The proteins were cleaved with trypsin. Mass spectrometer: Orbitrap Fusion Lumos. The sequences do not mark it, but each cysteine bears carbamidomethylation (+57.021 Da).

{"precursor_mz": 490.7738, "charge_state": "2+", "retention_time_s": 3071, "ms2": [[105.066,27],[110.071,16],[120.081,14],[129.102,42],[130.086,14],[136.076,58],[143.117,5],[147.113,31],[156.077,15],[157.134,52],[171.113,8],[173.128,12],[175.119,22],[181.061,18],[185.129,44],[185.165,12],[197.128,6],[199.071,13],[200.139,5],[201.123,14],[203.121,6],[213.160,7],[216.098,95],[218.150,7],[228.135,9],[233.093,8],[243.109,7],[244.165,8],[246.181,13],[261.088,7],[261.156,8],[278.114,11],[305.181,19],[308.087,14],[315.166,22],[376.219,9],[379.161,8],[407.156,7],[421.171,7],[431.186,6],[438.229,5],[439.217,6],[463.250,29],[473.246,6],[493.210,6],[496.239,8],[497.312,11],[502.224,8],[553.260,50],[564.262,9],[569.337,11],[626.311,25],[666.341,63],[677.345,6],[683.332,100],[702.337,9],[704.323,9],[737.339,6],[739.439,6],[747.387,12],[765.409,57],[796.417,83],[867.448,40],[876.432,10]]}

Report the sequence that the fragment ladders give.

The uncharged mass of the precursor at m/z 490.7738 (2+) is 979.533 Da.

y series, C-terminal end first, starting from the mass of water plus a proton (19.018):
y1 147.113: +128.095 = K
y2 218.150: +71.037 = A
y3 305.181: +87.031 = S
y4 376.219: +71.038 = A
y5 463.250: +87.031 = S
y6 626.311: +163.061 = Y
y7 683.332: +57.021 = G
y8 796.417: +113.085 = L/I
y9 867.448: +71.031 = A
From the final y ion to the whole peptide (MH+): 113.09 = L/I

The peptide assignment is LALGYSASAK, for which the calculated mass is 979.534 Da. Telling L from I takes more than these masses.

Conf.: 99%
Assignments: 683.332 = y7 | 796.417 = y8 | 136.076 = immonium Y | 157.134 = a2 | 185.129 = b2 | 129.102 = y1-18 | 867.448 = y9 | 147.113 = y1 | 463.250 = y5 | 626.311 = y6 | 305.181 = y3 | 130.086 = y1-17 | 201.123 = y2-17 | 376.219 = y4 | 171.113 = LG internal | 379.161 = GYSA internal | 218.150 = y2 | 200.139 = y2-18 | 143.117 = LG-28 internal